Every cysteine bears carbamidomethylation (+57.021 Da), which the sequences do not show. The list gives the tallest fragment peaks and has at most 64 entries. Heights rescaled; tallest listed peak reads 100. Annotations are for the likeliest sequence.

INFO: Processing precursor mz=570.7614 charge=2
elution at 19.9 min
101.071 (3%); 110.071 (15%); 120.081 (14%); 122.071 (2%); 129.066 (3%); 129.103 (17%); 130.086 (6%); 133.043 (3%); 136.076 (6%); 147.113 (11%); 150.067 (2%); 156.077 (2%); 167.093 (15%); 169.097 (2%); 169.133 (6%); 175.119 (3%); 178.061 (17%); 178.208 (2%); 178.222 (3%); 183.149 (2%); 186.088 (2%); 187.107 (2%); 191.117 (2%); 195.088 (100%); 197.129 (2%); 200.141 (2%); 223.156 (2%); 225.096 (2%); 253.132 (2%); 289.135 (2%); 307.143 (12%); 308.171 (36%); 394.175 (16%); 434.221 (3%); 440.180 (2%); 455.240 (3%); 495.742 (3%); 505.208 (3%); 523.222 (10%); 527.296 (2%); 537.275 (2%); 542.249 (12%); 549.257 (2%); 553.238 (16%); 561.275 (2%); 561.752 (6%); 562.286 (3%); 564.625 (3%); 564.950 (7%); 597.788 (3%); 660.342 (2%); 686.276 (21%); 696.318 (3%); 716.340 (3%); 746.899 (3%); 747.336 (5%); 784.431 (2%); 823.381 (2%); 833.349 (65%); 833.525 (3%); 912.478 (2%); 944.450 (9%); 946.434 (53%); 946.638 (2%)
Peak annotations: {"y1 +K": 147.11, "y2 +C": 307.14, "y3 +S": 394.18, "y4 +E": 523.22, "y5 +Y": 686.28, "y6 +F": 833.35, "y7 +I": 946.43, "y8²⁺ +H": 542.25, "b2 +GH": 195.09, "b3 +I": 308.17, "b4 +F": 455.24, "y1-H2O": 129.10, "y1-NH3": 130.09, "y2-H2O": 289.14, "y4-H2O": 505.21, "a2": 167.09, "p-H2O²⁺": 561.75, "int(FYE)": 440.18, "int(HIFY)": 561.28, "imm. H": 110.07, "imm. F": 120.08, "imm. C(cam)": 133.04, "imm. Y": 136.08}
Sequences that fit:
  GHIFYESCK | 99%
PTMs: only the fixed ones | Chemical formula: C51H73N13O15S | Calculated monoisotopic mass: 1139.5070 Da | Matched intensity: 75% | Bond coverage: 8 of 8 | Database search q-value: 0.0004 | Measured neutral mass: 1139.508 Da | Termini: one end was not made by the enzyme | Order taken from the database: none

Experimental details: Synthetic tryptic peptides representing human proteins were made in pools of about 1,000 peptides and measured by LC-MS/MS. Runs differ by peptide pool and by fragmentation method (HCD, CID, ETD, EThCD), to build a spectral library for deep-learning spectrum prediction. Recorded for this sample: run type: standard; material: synthetic tryptic peptide pool. Acquisition: HCD on Orbitrap Fusion ETD. These are synthetic peptides, not a digest.